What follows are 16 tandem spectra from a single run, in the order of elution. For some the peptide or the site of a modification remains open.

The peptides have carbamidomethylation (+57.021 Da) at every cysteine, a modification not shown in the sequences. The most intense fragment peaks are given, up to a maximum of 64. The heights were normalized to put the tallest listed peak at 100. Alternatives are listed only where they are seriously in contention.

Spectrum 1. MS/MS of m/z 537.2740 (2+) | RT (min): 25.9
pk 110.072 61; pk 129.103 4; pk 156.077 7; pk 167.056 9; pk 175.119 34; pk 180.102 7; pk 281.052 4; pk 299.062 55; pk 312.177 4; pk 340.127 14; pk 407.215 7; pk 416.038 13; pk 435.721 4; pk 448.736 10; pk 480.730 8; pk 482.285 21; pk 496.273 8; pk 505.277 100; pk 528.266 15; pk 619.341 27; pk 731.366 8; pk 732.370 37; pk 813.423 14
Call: LM[Oxidation]GHHGLHR
Confidence in the match: 0.99
Peak identities: 175.119: y1 | 312.177: y2 | 482.285: y4 | 619.341: y5 | 813.423: y7 | 407.215: y7(2+) | 480.730: y8(2+) | 448.736: y8-CH4SO(2+) | 505.277: precursor-CH4SO(2+) | 528.266: precursor-H2O(2+) | 110.072: imm H

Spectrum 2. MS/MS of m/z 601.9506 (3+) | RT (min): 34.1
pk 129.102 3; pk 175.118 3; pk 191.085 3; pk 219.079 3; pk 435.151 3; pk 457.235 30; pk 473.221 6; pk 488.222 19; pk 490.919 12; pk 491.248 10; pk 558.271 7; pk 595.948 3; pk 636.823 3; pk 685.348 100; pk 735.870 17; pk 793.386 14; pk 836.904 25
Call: MSDTPGEKVEGNRGGNR
Confidence in the match: 0.90
Peak identities: 175.118: y1 | 636.823: y12(2+) | 685.348: y13(2+) | 735.870: y14(2+) | 490.919: y14(3+) | 793.386: y15(2+) | 836.904: y16(2+) | 558.271: y16(3+) | 219.079: b2 | 435.151: b4 | 473.221: b9(2+) | 191.085: a2 | 595.948: precursor-H2O(3+)

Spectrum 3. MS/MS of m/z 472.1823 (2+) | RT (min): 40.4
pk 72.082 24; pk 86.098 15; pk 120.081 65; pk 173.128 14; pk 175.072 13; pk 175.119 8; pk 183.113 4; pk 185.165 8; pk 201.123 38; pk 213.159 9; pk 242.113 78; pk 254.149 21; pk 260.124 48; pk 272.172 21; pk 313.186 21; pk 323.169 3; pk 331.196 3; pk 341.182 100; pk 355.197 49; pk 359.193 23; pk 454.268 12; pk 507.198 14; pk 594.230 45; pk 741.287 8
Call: DSFSCGDR
Confidence in the match: 0.99
Peak identities: 175.119: y1 | 507.198: y4 | 594.230: y5 | 741.287: y6 | 175.072: a2 | 120.081: imm F

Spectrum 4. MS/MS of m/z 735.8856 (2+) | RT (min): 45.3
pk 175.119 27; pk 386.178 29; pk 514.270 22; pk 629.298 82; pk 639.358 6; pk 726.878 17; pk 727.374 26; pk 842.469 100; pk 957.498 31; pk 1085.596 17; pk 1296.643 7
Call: RNDKDGIPATVER
Confidence in the match: 0.90
Peak identities: 175.119: y1 | 842.469: y8 | 957.498: y9 | 1085.596: y10 | 386.178: b3 | 514.270: b4 | 629.298: b5 | 1296.643: b12 | 726.878: precursor-H2O(2+) | 727.374: precursor-NH3(2+)

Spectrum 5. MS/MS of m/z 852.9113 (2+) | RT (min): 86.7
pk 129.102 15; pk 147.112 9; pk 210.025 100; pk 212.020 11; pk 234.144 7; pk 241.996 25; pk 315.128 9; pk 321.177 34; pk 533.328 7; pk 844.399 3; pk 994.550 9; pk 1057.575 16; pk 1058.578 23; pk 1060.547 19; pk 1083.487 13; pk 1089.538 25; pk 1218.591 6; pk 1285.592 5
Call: ADQATSAHQFDIVSSK
Confidence in the match: 0.99
Peak identities: 147.112: y1 | 234.144: y2 | 321.177: y3 | 533.328: y5 | 1060.547: y9 | 1218.591: y11 | 315.128: b3 | 1285.592: b12 | 129.102: y1-H2O | 844.399: precursor-NH3(2+)

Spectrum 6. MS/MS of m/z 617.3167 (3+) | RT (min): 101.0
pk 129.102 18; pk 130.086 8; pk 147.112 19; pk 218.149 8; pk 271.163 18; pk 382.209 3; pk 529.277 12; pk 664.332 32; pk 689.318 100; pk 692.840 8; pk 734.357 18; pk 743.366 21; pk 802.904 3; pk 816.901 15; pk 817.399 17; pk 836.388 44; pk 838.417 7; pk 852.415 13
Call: RLRDLETQAEDGTFAK
Confidence in the match: 0.90
Peak identities: 147.112: y1 | 218.149: y2 | 271.163: b4(2+) | 664.332: b11(2+) | 692.840: b12(2+) | 743.366: b13(2+) | 816.901: b14(2+) | 852.415: b15(2+) | 129.102: y1-H2O | 130.086: y1-NH3 | 838.417: y15-H2O(2+) | 734.357: b13-H2O(2+) | 817.399: b14(2+) iso1

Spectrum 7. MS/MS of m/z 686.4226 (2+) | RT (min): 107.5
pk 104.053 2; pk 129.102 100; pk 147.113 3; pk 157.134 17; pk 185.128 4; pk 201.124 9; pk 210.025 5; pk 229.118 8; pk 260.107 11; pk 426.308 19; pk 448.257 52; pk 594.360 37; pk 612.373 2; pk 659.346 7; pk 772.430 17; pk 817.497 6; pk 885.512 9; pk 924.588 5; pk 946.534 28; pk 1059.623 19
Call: AIKIEAAKVPGFK
Confidence in the match: 0.99
Peak identities: 147.113: y1 | 448.257: y4 | 817.497: y8 | 946.534: y9 | 1059.623: y10 | 594.360: y11(2+) | 185.128: b2 | 426.308: b4 | 924.588: b9 | 129.102: y1-H2O | 157.134: a2

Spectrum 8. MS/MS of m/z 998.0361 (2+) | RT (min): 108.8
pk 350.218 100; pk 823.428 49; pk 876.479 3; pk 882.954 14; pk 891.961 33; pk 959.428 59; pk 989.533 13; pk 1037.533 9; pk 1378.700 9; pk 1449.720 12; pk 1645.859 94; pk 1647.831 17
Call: VLHPVAGNSMLGHVIHSAR
Confidence in the match: 0.90
Peak identities: 876.479: y8 | 1378.700: y13 | 1645.859: y16 | 823.428: y16(2+) | 891.961: y17(2+) | 350.218: b3 | 882.954: y17-H2O(2+) | 989.533: precursor-NH3(2+)

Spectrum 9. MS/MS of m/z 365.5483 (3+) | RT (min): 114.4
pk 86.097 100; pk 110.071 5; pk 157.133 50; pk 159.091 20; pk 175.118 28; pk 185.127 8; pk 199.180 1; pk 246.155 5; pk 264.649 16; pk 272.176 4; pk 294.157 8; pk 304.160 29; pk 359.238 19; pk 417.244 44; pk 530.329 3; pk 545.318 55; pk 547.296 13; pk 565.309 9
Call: GVHLSALIER
Confidence in the match: 0.99
Peak identities: 175.118: y1 | 304.160: y2 | 417.244: y3 | 530.329: y4 | 294.157: b3 | 565.309: b6 | 547.296: b6-H2O | 157.133: internal-AL-CO | 185.127: internal-AL | 86.097: imm L/I | 110.071: imm H

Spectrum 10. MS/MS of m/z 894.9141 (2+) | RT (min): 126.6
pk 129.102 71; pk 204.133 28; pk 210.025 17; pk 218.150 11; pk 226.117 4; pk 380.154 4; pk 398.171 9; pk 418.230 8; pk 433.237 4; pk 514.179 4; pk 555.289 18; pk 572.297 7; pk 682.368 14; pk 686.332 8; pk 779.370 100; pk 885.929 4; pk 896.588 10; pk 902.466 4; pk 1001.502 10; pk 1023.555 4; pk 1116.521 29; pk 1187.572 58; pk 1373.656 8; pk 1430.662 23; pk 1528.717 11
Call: EGATGWADTTMLHAEAK
Confidence in the match: 0.99
Peak identities: 218.150: y2 | 418.230: y4 | 555.289: y5 | 1001.502: y9 | 1116.521: y10 | 1187.572: y11 | 1373.656: y12 | 1430.662: y13 | 129.102: y1-H2O | 398.171: b5-H2O

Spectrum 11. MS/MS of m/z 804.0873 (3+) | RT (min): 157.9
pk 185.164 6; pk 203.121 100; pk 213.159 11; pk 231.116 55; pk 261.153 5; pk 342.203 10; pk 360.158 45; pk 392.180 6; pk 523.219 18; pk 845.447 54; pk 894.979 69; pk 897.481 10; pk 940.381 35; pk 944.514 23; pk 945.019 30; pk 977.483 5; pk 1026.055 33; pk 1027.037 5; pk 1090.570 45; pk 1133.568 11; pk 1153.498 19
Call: MVEYVVSLDKLGVHDVEHVGGK
Confidence in the match: 0.90
Peak identities: 261.153: y3 | 977.483: y9 | 1133.568: y11 | 845.447: y16(2+) | 894.979: y17(2+) | 944.514: y18(2+) | 1026.055: y19(2+) | 1090.570: y20(2+) | 231.116: b2 | 360.158: b3 | 523.219: b4 | 203.121: a2 | 392.180: internal-VEY | 945.019: y18(2+) iso1

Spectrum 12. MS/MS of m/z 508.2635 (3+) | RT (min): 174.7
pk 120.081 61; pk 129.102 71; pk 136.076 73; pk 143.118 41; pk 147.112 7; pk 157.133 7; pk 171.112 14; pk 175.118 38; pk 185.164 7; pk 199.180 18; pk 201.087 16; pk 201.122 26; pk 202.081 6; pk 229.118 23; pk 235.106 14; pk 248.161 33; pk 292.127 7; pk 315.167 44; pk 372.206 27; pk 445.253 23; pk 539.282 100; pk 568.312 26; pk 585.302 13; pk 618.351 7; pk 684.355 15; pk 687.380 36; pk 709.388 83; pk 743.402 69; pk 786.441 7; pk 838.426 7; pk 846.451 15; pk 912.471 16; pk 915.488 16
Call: NSLLGEAEGLYQTK
Confidence in the match: 0.99
Peak identities: 147.112: y1 | 248.161: y2 | 539.282: y4 | 709.388: y6 | 838.426: y7 | 202.081: b2 | 315.167: b3 | 129.102: y1-H2O | 136.076: imm Y

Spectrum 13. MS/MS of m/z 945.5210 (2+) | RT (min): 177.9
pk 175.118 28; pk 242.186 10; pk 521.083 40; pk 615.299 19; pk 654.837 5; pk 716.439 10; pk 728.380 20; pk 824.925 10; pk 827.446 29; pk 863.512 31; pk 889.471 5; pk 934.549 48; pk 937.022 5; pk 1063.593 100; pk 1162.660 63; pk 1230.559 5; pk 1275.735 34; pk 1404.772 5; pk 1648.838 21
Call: IKDEELVEAFTALQKR
Confidence in the match: 0.75
Other possibilities: LKDEELVEAFTALQKR 0.25
I/L variants: identical fragment masses.
Peak identities (best match): 175.118: y1 | 716.439: y6 | 863.512: y7 | 934.549: y8 | 1063.593: y9 | 1162.660: y10 | 1275.735: y11 | 1404.772: y12 | 1648.838: y14 | 824.925: y14(2+) | 242.186: b2 | 615.299: b5 | 728.380: b6 | 827.446: b7 | 937.022: precursor-NH3(2+)

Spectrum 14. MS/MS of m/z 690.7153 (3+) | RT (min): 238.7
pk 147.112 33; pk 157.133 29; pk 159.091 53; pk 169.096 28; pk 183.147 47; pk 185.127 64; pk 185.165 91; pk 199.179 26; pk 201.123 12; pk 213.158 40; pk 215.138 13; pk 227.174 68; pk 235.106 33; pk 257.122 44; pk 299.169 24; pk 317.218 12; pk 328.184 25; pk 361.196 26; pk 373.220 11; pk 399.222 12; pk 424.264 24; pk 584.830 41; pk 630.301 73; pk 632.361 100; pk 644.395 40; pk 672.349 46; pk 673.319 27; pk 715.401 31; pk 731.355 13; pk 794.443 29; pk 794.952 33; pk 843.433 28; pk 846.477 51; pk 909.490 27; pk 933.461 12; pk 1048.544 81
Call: LALGGPATVEISDTISEVVAK
Confidence in the match: 0.90
Peak identities: 147.112: y1 | 317.218: y3 | 632.361: y6 | 373.220: y7(2+) | 846.477: y8 | 1048.544: y10 | 185.127: b2 | 909.490: b10 | 201.123: y2-NH3 | 157.133: a2 | 299.169: internal-ALGG | 328.184: internal-EVV | 399.222: internal-EVVA

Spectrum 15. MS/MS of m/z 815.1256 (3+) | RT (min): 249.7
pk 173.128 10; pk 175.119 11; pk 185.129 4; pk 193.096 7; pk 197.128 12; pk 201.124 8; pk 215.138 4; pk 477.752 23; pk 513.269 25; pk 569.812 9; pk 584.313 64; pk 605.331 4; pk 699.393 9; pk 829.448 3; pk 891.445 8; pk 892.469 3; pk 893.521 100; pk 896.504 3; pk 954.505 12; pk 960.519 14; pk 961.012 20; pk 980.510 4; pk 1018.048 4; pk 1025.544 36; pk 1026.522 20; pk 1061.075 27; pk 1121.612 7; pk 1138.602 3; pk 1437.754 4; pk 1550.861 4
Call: ANRIEDIAAAIAIDLPVLPPSGAR
Confidence in the match: 0.90
Peak identities: 175.119: y1 | 893.521: y9 | 1121.612: y11 | 584.313: b5 | 954.505: b9 | 477.752: b9(2+) | 1025.544: b10 | 513.269: b10(2+) | 1138.602: b11 | 569.812: b11(2+) | 605.331: b12(2+) | 1437.754: b14 | 1550.861: b15 | 185.129: internal-IA | 197.128: internal-PV

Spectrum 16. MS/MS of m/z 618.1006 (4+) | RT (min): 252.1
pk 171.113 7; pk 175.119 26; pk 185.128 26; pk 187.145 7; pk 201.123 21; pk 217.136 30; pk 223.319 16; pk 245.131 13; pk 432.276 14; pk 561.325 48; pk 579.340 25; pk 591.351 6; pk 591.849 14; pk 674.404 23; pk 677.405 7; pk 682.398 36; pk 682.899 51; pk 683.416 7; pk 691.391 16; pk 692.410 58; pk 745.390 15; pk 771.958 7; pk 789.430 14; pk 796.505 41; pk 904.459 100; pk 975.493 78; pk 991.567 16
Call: GIVKEVDAKGAIVTLADDIEATLK
Confidence in the match: 0.90
Peak identities: 432.276: y4 | 561.325: y5 | 674.404: y6 | 789.430: y7 | 904.459: y8 | 975.493: y9 | 171.113: b2 | 591.351: b12(2+) | 691.391: b14(2+) | 682.398: b14-H2O(2+) | 682.899: b14-NH3(2+) | 185.128: internal-AI | 201.123: internal-VT

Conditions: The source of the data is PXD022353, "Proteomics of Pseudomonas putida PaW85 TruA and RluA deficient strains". Organism of origin: Pseudomonas putida KT2440. Conditions of this sample: strain: PaW85 (KT2440 isogenic); material: whole cells; genotype: wild type; medium: M9 glucose + casamino acids; time: mid-log phase. The enzyme used for digestion was trypsin. Spectra from LTQ Orbitrap XL.